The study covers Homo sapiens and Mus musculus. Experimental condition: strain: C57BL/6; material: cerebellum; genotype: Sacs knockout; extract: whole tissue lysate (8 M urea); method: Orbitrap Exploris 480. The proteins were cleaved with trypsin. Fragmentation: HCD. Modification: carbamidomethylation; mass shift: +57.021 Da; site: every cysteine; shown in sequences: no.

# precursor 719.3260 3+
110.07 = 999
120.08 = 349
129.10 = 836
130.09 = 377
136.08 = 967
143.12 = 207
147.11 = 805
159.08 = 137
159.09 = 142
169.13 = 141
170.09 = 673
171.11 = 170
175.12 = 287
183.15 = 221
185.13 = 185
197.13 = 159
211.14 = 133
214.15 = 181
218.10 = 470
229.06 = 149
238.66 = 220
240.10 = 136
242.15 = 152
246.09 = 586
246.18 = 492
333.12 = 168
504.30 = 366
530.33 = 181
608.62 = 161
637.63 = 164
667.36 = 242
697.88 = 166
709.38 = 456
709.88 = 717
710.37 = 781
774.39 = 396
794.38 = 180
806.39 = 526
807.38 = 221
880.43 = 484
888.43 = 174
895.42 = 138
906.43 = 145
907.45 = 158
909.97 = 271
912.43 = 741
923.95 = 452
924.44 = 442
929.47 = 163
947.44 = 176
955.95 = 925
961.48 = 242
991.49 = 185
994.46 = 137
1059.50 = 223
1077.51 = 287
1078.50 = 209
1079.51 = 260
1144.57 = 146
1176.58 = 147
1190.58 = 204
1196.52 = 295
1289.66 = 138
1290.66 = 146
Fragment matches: 120.08 -> imm F; 129.10 -> y(1)-H2O; 130.09 -> y(1)-NH3; 147.11 -> y(1); 218.10 -> a(2); 229.06 -> b(2)-NH3; 246.09 -> b(2); 333.12 -> b(3); 608.62 -> y(14)^3+; 637.63 -> y(15)^3+; 774.39 -> y(6)-CH4SO; 806.39 -> y(12)^2+; 880.43 -> y(14)-CH4SO^2+; 912.43 -> y(14)^2+; 923.95 -> y(15)-CH4SO^2+; 924.44 -> b(8)-H2O; 947.44 -> y(15)-NH3^2+; 955.95 -> y(15)^2+; 1196.52 -> y(9)-H2O
Hits: {"NMSPDLRQDFNM(+15.99)MEQRK": "low, 45%", "NMSPDLRQDFNMM(+15.99)EQRK": "low, 40%"}
The peaks do not settle the modification site.
Measured neutral mass: 2154.956 Da